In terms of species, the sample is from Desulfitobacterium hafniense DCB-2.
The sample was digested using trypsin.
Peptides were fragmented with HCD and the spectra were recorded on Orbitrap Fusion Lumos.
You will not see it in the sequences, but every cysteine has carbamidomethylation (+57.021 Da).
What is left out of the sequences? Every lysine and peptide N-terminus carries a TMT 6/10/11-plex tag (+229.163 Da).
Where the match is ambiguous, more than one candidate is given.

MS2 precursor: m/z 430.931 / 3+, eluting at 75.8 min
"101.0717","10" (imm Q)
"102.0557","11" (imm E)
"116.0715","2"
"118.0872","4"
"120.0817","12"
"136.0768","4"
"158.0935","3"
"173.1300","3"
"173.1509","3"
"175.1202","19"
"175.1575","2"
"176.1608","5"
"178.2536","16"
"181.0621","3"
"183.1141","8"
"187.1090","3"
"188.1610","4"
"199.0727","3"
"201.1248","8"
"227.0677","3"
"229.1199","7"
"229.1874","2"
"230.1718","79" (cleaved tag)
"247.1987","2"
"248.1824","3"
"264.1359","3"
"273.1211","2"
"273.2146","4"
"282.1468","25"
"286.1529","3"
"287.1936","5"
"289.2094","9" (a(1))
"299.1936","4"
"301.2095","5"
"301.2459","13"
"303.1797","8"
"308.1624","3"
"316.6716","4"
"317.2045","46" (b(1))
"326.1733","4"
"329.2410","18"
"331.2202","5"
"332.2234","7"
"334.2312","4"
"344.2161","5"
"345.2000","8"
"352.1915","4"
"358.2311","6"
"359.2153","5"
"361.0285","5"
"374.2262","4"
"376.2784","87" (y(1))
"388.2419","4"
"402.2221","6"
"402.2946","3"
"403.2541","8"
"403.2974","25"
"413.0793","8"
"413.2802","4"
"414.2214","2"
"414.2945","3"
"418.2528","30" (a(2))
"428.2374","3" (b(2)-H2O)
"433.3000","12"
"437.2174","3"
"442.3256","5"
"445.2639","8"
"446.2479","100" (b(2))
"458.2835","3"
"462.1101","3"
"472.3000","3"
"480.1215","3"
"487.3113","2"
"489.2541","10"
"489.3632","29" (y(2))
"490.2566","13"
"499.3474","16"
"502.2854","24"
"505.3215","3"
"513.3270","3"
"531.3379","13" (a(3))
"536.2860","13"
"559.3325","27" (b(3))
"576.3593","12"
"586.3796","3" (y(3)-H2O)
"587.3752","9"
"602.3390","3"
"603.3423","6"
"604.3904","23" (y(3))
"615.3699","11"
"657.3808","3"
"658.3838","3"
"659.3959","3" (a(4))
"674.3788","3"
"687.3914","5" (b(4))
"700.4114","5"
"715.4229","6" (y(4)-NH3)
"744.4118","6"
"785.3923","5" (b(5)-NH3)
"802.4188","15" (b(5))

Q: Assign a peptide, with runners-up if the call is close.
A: SELQDLK, high

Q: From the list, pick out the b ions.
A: b1, b2, b3, b4 and b5.

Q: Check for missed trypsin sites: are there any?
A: It has none.

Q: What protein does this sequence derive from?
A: Cobalt transport protein CbiM (cbiM, B8FVB9), residues 234 to 240.

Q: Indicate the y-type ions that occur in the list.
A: y1, y2 and y3.